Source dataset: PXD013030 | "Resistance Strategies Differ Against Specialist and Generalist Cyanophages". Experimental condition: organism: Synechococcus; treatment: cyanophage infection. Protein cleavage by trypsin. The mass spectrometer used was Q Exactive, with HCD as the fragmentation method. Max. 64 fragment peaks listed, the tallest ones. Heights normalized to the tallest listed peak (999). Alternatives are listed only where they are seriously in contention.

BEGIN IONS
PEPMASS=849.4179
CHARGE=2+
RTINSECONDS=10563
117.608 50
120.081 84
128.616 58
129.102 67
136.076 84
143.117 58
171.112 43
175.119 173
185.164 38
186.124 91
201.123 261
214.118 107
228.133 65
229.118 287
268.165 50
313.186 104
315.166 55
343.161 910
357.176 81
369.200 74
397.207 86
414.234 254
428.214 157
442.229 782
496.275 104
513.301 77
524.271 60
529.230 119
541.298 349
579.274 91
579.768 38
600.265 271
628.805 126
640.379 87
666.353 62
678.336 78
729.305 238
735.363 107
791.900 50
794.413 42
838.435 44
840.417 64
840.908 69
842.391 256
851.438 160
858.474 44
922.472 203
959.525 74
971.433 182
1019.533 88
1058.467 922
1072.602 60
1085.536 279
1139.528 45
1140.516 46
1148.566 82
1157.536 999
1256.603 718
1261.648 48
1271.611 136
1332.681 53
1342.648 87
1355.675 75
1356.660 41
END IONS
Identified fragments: 175.119 y1 +R, 369.200 y2 +H[Carbamidomethyl], 529.230 y3 +C[Carbamidomethyl], 600.265 y4 +A, 729.305 y5 +E, 842.391 y6 +L, 971.433 y7 +E, 1058.467 y8 +S, 1157.536 y9 +V, 579.274 y9 2+, 1256.603 y10 +V, 628.805 y10 2+, 1355.675 y11 +V, 678.336 y11 2+, 735.363 y12 2+ +N, 791.900 y13 2+ +L, 229.118 b2 +DL, 343.161 b3 +N, 442.229 b4 +V, 541.298 b5 +V, 1139.528 y9-H2O, 1140.516 y9-NH3, 524.271 b5-NH3, 838.435 b8-H2O, 201.123 a2, 315.166 a3, 414.234 a4, 513.301 a5, 840.417 p-H2O 2+, 840.908 p-NH3 2+, 186.124 int NV-CO, 214.118 int NV, 228.133 int LN, 313.186 int NVV
Best match: DLNVVVSELEAC[Carbamidomethyl]H[Carbamidomethyl]R
Certainty: probable
Modified residues: carbamidomethylation on C12 and carbamidomethylation on H13
Theoretical neutral mass: 1696.8203 Da
Intensity explained: 76%
Cleavages seen: 13 of 13
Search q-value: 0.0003
Observed mass: 1696.821 Da
Stretches of unproven order: none